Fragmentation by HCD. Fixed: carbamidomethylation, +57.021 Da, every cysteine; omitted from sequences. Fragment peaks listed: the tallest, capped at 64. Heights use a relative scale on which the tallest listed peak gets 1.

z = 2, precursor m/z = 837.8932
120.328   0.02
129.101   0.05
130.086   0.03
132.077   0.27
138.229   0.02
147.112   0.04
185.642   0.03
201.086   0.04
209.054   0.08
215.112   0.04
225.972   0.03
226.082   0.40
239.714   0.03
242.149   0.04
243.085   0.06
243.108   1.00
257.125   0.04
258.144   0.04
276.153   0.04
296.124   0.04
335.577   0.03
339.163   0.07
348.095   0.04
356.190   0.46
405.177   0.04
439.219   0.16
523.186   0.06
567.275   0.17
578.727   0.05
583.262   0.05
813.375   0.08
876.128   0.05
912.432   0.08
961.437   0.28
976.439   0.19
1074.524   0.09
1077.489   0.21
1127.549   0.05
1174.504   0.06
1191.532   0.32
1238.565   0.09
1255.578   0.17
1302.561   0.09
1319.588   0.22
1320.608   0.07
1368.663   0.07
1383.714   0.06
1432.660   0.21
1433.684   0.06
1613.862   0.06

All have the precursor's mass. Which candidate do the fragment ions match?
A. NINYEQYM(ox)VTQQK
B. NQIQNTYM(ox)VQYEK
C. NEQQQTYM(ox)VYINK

Best fit: B

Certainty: 0.99
Explained peaks:
y1-H2O	129.101
y1-NH3	130.086
y1	147.112
a2	215.112
b2-NH3	226.082
internal QI	242.149
b2	243.108
y2-H2O	258.144
y2	276.153
b3-NH3	339.163
b3	356.190
y3	439.219
y4	567.275
y6	813.375
y7	976.439
y8	1077.489
y9-NH3	1174.504
y9	1191.532
y10-NH3	1302.561
y10	1319.588
y11	1432.660